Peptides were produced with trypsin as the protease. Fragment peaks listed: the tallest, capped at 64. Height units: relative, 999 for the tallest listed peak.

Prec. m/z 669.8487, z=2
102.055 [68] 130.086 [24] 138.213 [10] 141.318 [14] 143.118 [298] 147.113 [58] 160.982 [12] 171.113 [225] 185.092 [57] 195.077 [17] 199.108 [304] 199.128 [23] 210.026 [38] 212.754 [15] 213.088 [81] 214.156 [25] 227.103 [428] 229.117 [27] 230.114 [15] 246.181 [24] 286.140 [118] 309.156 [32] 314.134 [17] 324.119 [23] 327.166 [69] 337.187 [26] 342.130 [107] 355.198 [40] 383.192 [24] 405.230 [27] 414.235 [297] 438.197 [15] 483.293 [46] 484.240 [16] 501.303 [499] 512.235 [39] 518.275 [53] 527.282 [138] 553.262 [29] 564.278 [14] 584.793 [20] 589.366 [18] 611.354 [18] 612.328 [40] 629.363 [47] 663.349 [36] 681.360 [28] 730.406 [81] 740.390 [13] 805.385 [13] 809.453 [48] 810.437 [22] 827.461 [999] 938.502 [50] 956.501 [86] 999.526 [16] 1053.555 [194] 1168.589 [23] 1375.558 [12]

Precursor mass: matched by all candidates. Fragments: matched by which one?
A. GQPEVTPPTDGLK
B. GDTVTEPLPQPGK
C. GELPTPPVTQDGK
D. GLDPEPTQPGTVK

D - GLDPEPTQPGTVK. Count of matched b and y ions: 1 for A, 1 for B, 1 for C and 16 for D.

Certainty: 99%
Labelled peaks: {"imm. E": 102.055, "y1-NH3": 130.086, "a2": 143.118, "y1": 147.113, "b2": 171.113, "internal DP-CO": 185.092, "internal PT": 199.108, "internal DP": 213.088, "internal PE": 227.103, "internal LD": 229.117, "internal TQ": 230.114, "y2": 246.181, "b3": 286.140, "internal PTQ-H2O": 309.156, "internal DPE-H2O": 324.119, "internal PTQ": 327.166, "internal DPE": 342.130, "a4": 355.198, "b4": 383.192, "y8-H2O++": 405.230, "y8++": 414.235, "y5-H2O": 483.293, "a5": 484.240, "y5": 501.303, "b5": 512.235, "y10-H2O++": 518.275, "y10++": 527.282, "internal PEPTQ": 553.262, "y11++": 584.793, "y6-H2O": 611.354, "y6": 629.363, "y7": 730.406, "y8-H2O": 809.453, "y8-NH3": 810.437, "y8": 827.461, "y9-H2O": 938.502, "y9": 956.501, "y10": 1053.555, "y11": 1168.589}